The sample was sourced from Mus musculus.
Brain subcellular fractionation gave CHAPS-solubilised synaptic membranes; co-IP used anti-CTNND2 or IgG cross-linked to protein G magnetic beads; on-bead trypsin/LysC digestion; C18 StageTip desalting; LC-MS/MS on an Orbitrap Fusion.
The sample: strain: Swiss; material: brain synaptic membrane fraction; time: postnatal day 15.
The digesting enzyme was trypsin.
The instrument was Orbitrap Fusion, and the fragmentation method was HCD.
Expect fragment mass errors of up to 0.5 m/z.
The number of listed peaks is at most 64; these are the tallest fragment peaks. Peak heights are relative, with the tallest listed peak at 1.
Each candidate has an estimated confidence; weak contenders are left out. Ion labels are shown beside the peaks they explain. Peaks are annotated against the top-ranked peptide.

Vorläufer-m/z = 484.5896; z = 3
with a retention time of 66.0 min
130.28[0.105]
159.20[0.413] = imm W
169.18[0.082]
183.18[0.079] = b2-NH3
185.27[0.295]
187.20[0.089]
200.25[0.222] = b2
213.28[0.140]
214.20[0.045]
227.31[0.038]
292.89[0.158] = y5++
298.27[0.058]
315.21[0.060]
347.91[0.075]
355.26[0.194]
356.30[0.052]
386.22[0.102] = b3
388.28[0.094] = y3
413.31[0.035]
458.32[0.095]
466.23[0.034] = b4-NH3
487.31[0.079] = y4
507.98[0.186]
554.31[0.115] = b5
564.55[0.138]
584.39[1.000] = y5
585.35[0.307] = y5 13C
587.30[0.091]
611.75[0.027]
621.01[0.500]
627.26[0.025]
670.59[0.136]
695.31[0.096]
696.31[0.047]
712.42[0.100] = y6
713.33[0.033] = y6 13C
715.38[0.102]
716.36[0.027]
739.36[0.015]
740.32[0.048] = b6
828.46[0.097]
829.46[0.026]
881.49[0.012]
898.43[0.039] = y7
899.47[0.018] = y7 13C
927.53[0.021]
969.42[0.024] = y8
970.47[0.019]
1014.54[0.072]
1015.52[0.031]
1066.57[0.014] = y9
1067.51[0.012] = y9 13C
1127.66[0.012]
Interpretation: AQWPAWQPVNVR
Confidence in the match: 0.99
Intensity explained: 49%; Bond coverage: 8 of 11; Residues the ladder does not order: A1-Q2, N10-R12